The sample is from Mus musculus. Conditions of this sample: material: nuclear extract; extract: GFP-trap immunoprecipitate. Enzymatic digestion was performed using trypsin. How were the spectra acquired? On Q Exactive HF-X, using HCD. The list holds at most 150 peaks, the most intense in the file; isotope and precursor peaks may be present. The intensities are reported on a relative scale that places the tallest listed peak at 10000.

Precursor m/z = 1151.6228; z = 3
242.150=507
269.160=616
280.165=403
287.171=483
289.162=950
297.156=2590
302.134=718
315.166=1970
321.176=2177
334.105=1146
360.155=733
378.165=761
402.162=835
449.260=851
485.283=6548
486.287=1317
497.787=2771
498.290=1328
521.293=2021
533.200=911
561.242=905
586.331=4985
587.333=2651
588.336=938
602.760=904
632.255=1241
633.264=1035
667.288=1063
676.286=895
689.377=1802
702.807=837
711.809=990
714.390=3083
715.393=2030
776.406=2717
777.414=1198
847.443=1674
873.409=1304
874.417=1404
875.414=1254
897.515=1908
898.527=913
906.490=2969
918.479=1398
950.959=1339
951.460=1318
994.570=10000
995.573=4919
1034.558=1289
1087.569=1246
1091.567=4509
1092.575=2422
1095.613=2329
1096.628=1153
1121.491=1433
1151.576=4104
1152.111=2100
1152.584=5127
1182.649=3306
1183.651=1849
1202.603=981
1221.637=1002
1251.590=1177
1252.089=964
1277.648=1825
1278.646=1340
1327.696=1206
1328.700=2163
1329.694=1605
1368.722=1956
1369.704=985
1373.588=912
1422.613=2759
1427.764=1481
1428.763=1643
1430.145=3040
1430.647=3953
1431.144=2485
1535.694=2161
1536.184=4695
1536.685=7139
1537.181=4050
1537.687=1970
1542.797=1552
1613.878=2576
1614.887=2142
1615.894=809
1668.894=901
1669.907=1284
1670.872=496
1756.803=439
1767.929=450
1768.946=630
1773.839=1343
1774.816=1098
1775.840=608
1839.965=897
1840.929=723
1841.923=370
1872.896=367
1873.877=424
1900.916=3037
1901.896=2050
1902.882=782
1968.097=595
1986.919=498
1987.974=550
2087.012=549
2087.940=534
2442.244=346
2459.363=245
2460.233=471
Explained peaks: 897.52 y9; 449.26 y9^2+; 994.57 y10; 497.79 y10^2+; 1095.61 y11; 1182.65 y12; 1368.72 y13; 1542.80 y15; 1839.97 y18; 378.17 b3; 1613.88 b14; 906.49 b16^2+; 360.16 b3-H2O; 1369.70 b12-H2O; 1034.56 b19-NH3^2+; 2442.24 b22-NH3; 1221.64 b22-NH3^2+; 242.15 internal LAG; 498.29 y10^2+ M+1; 995.57 y10 M+1; 1183.65 y12 M+1; 1614.89 b14 M+1; 1615.89 b14 M+2
Top candidate: ETFVLKDSPVRDLLPTVSSWSTPPPSSLAGLR
ID confidence: fairly high, 90%
Modifications: none | Elemental formula: C156H250N40O48 | Monoisotopic mass: 3451.8351 Da | Error: +3.3 ppm | Matched intensity: 24% | Bonds covered: 9 of 31 | Organism: Mus musculus | Precursor neutral mass: 3451.847 Da